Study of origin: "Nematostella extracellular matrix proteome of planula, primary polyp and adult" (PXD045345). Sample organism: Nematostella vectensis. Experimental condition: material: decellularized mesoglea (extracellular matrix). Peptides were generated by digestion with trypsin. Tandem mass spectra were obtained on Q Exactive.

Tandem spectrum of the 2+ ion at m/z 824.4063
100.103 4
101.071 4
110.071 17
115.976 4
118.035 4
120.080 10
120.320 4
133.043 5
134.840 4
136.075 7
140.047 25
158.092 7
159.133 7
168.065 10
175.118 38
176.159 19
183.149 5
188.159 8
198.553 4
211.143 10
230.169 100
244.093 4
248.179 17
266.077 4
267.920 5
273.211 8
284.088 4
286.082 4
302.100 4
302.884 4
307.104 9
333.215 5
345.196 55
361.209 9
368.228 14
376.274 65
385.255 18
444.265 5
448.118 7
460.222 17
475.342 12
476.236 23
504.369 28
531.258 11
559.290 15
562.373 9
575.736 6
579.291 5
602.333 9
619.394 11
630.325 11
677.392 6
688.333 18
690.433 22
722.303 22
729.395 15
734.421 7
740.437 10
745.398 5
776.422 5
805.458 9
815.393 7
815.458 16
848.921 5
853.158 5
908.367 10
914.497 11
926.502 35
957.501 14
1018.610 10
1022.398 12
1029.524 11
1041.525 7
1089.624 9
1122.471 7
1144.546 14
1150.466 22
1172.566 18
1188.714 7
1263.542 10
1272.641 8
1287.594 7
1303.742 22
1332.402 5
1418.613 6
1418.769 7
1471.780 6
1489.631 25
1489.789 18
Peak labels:
* 175.118 = y1 +R
* 385.255 = y3 +PI
* 740.437 = y6 +NQI
* 926.502 = y8 +GE
* 1041.525 = y9 +D
* 1172.566 = y10 +M
* 1287.594 = y11 +D
* 361.209 = b1 +[TMT6plex]-M
* 476.236 = b2 +D
* 722.303 = b4 +MD
* 908.367 = b6 +GE
* 1150.466 = b8 +NQ
* 1263.542 = b9 +I
* 158.092 = y1-NH3
* 368.228 = y3-NH3
* 333.215 = a1
* 1122.471 = a8
* 815.393 = parent-H2O++
* 284.088 = int. DGE-H2O
* 302.100 = int. DGE
* 101.071 = imm(Q)
* 230.169 = tag ion
Peptide matches:
#1 [TMT6plex]-MDMDGENQIPIR	99%
Modified residues: a TMT 6/10/11-plex tag on the N-terminus
Chemical formula: C65[13C]4H115N18[15N]O23S2
Precursor mass error: +1.3 ppm
Intensity explained: 33%
Bond coverage: 8 of 11
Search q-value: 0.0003
Protein: EGF-like domain-containing protein (NEMVEDRAFT_v1g212236, A7SH77)
Protein's organism: Nematostella vectensis
Precursor neutral mass: 1646.798 Da